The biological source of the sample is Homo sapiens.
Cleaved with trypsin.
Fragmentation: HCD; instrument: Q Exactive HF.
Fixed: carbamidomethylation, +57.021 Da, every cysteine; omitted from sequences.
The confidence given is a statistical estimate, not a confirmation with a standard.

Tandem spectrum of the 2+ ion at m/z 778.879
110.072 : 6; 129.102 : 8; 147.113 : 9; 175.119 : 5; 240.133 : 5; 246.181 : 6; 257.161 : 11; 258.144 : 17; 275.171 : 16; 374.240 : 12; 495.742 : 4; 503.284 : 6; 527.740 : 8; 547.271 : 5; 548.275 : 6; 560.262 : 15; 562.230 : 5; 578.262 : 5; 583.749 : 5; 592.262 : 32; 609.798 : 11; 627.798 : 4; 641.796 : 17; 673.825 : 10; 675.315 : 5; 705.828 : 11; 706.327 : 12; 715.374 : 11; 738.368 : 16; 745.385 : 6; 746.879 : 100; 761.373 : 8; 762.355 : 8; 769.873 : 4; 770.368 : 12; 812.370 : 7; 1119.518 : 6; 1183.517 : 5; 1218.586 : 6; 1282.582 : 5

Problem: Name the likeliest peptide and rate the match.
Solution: {"RM(+15.99)EELHNQEVQK": "99%"}

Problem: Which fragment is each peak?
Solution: 110.072 -> immonium H, 129.102 -> y1-H2O, 147.113 -> y1, 257.161 -> y2-H2O, 258.144 -> y2-NH3, 275.171 -> y2, 374.240 -> y3, 503.284 -> y4, 527.740 -> b8 2+, 562.230 -> b4, 583.749 -> b9-NH3 2+, 592.262 -> b9 2+, 641.796 -> b10 2+, 675.315 -> b5, 705.828 -> b11 2+, 706.327 -> b11 2+ isotope, 745.385 -> y6, 746.879 -> prec-CH4SO 2+, 769.873 -> prec-H2O 2+, 770.368 -> prec-NH3 2+, 812.370 -> b6, 1119.518 -> b9-CH4SO, 1183.517 -> b9, 1218.586 -> b10-CH4SO, 1282.582 -> b10

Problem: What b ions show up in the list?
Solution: b4, b5, b6, b8, b9, b10 and b11.